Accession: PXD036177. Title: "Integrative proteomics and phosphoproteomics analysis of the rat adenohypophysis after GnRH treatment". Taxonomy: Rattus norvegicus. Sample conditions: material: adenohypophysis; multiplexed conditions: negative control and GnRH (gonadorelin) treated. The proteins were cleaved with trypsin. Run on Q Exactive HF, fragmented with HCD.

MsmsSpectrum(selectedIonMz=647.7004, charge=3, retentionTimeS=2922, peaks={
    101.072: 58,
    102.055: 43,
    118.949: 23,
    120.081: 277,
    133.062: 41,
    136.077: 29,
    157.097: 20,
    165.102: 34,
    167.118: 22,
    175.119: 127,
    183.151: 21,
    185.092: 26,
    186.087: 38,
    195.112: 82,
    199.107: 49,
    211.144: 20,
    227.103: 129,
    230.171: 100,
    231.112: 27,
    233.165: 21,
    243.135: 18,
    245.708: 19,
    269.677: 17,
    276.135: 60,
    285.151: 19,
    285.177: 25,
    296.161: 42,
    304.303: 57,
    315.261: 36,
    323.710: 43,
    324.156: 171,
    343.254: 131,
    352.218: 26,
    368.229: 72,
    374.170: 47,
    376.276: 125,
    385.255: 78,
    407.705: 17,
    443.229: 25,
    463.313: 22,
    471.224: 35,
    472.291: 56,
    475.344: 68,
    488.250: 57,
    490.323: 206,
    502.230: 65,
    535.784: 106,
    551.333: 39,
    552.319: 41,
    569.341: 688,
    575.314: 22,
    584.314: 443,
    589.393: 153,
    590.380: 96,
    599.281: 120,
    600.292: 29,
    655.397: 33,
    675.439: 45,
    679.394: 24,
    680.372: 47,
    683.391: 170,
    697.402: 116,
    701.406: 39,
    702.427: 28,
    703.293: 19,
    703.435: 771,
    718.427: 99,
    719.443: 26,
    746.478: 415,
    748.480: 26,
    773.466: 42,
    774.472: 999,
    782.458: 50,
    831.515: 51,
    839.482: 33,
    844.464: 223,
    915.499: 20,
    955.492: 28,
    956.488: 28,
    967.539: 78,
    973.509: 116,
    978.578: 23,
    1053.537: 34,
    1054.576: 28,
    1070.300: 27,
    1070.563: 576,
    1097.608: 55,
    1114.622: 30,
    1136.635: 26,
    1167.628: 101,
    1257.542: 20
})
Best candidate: (+229.16)-LFVGGAPPEFQPSPLR - 99%
Calculated monoisotopic mass: 1940.0723 Da
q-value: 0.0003
Neutral mass: 1940.079 Da
Stretches of unproven order: P14-L15
Peak labels:
774.47 → b6
703.44 → b5
569.34 → y5
1070.56 → y9
584.31 → y10^2
746.48 → a6
120.08 → imm F
844.46 → y7
490.32 → b2
324.16 → int PPE
589.39 → b3
343.25 → b1
227.10 → int PE
175.12 → y1
599.28 → int PPEFQ
697.40 → y6
973.51 → y8
535.78 → y9^2
1167.63 → y10
230.17 → intact tag
195.11 → int PP
385.26 → y3
368.23 → y3-17
502.23 → int PEFQ
276.14 → int FQ
101.07 → imm Q
472.29 → y4
1097.61 → b9
199.11 → int PE-28
680.37 → y6-17
374.17 → int PEF
675.44 → a5
102.06 → imm E
552.32 → y5-17
551.33 → y5-18
186.09 → int GGA
315.26 → a1
471.22 → int PPEF
1053.54 → y9-17
956.49 → y8-17
955.49 → y8-18
185.09 → int PS
285.18 → y5^2
679.39 → y6-18
575.31 → y10-18^2
167.12 → int PP-28
183.15 → int PL-28
157.10 → int VG
211.14 → int PL